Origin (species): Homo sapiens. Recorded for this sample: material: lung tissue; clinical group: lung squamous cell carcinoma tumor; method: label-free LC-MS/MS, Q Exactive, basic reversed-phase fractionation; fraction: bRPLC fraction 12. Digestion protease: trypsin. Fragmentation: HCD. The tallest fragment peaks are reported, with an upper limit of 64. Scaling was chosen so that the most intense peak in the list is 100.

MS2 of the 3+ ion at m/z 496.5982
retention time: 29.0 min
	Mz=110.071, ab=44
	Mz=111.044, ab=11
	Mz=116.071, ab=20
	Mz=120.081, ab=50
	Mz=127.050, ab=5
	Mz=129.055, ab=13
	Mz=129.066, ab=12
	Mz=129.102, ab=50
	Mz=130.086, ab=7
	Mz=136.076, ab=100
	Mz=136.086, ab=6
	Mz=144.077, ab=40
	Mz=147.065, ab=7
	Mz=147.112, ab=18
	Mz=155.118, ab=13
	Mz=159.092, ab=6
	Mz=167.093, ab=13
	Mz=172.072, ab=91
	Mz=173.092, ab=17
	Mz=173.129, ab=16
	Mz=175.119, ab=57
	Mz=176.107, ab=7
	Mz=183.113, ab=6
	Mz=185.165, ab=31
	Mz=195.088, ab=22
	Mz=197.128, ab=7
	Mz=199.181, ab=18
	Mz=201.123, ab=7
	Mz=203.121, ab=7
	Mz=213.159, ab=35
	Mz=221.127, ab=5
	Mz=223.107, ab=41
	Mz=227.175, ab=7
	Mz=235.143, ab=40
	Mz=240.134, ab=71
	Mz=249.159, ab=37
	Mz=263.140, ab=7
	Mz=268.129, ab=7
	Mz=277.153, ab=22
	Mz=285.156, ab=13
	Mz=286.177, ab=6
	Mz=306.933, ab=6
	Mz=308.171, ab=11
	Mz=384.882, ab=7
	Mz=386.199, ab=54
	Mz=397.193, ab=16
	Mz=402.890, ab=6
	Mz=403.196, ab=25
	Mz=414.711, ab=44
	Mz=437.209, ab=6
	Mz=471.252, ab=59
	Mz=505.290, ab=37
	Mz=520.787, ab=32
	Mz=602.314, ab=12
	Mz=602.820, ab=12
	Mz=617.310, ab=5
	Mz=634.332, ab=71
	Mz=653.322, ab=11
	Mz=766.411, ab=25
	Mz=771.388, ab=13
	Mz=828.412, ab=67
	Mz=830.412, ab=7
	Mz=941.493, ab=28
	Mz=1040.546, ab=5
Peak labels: [(175.119, "y1"), (505.290, "y4"), (634.332, "y5"), (771.388, "y6"), (386.199, "y6^2"), (828.412, "y7"), (414.711, "y7^2"), (941.493, "y8"), (471.252, "y8^2"), (1040.546, "y9"), (520.787, "y9^2"), (602.314, "y10^2"), (172.072, "b1"), (285.156, "b2"), (617.310, "y5-17"), (268.129, "b2-17"), (144.077, "a1"), (167.093, "internal GH-28"), (185.165, "internal VL-28"), (195.088, "internal GH"), (213.159, "internal VL"), (235.143, "internal YV-28"), (249.159, "internal LY-28"), (263.140, "internal YV"), (277.153, "internal LY"), (308.171, "internal LGH"), (110.071, "immonium H"), (136.076, "immonium Y"), (602.820, "y10^2 iso1")]
First choice: (+43.01)-QLYVLGHEAMKR - near certain
Precursor error: +0.9 ppm
Bonds covered: 9 of 11
Source protein: Ubiquitin-like modifier-activating enzyme 1 (UBA1, P22314)
Residues: 58-69
Species: Homo sapiens